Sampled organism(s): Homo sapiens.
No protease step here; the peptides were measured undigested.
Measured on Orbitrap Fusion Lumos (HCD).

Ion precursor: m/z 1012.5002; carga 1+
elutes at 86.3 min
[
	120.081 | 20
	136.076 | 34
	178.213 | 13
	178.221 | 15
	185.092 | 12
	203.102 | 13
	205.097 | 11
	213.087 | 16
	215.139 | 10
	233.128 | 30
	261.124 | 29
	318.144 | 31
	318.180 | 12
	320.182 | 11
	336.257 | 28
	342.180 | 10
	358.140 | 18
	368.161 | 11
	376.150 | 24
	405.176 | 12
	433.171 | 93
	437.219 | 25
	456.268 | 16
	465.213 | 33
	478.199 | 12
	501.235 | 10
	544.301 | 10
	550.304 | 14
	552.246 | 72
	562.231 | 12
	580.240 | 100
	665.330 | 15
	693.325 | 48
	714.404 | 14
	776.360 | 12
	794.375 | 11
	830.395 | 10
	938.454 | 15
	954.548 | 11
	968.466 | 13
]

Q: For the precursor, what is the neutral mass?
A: Take the m/z, subtract 1.00728, multiply what remains by 1, and you get 1011.493 Da.

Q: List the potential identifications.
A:
1. DPYGFLTTV | 0.99

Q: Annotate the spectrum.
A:
y3+ 320.182
b2+ 213.087
b3+ 376.150
b4+ 433.171
b5+ 580.240
b6+ 693.325
b7+ 794.375
b5-H2O+ 562.231
b7-H2O+ 776.360
a2+ 185.092
a4+ 405.176
a5+ 552.246
a6+ 665.330
TT internal 203.102
GF internal 205.097
LT internal 215.139
PY-CO internal 233.128
PY internal 261.124
PYG internal 318.144
GFL internal 318.180
YGF internal 368.161
PYGF internal 465.213
imm F 120.081
imm Y 136.076

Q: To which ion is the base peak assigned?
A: The peak at m/z 580.240 is b5+: the first 5 residues (DPYGF), charge 1+.

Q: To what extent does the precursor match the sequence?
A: The computed m/z is 1012.4986; the error is therefore +1.6 ppm.

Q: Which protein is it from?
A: Small integral membrane protein 15 (SMIM15, Q7Z3B0), residues 18 to 26.

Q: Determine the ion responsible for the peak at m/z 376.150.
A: m/z 376.150 = b3+; the first 3 residues (DPY), charge 1+.